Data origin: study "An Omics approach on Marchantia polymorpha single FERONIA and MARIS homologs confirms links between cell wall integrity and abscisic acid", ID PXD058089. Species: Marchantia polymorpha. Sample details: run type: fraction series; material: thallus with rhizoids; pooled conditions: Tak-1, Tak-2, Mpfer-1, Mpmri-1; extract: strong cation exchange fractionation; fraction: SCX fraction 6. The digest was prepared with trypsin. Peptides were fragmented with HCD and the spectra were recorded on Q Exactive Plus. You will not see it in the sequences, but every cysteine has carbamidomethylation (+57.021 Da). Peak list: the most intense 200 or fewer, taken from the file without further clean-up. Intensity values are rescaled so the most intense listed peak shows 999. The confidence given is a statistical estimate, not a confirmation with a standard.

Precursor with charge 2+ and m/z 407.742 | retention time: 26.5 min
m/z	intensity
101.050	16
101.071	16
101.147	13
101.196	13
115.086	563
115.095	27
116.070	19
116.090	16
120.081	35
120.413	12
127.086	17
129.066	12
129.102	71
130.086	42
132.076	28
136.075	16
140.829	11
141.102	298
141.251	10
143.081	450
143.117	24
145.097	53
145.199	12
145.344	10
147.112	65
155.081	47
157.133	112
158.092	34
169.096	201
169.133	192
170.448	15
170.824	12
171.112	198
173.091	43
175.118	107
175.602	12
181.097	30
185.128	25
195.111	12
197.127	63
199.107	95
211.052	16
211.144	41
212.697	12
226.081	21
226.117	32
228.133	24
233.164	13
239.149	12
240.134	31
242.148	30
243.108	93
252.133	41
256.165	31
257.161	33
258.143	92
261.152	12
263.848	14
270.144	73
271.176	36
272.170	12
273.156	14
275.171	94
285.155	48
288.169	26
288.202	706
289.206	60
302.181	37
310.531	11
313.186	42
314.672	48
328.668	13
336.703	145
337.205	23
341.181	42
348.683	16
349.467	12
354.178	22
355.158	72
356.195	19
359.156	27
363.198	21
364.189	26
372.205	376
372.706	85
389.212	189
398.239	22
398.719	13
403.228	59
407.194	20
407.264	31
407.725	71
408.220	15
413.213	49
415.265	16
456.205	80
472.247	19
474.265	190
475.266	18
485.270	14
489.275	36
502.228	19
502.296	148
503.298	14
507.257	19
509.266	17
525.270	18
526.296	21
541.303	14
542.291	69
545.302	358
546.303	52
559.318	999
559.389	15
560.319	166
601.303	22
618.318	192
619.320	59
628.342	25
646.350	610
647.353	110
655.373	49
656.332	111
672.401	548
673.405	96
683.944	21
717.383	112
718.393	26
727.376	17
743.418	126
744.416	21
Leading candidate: AALGLNQK
Assignment confidence: confident, 99%
Modifications: none; Formula: C35H63N11O11; Calculated monoisotopic mass: 813.4709 Da; Intensity explained: 39%; Bonds covered: 6 of 7; Protein: Uncharacterized protein (AXG93_424s1050, A0A176WDR9); Residues: 192-199; Protein's organism: Marchantia polymorpha; Stretches of unproven order: none
Ion assignments:
- 559.32: y5
- 115.09: a2
- 672.40: y6
- 143.08: b2
- 389.21: y3
- 560.32: y5 M+1
- 502.30: y4
- 336.70: y6^2
- 673.41: y6 M+1
- 275.17: y2
- 258.14: y2-NH3
- 129.10: y1-H2O
- 542.29: y5-NH3
- 147.11: y1
- 655.37: y6-NH3
- 413.21: GLNQ internal
- 285.16: GLN internal
- 313.19: b4
- 130.09: y1-NH3
- 257.16: y2-H2O
- 256.17: b3
- 242.15: ALG internal
- 337.21: y6^2 M+1
- 398.24: LGLN internal
- 101.07: Q immonium
- 116.09: a2 M+1
- 485.27: y4-NH3
- 503.30: y4 M+1
Looks chimeric with: APTAADLR, charge 2, m/z 407.72; its peaks: b2 169.10, y1 175.12, b3 270.14, y2 288.20, b4 341.18, y3 403.23, y4 474.27, y5 545.30, y6 646.35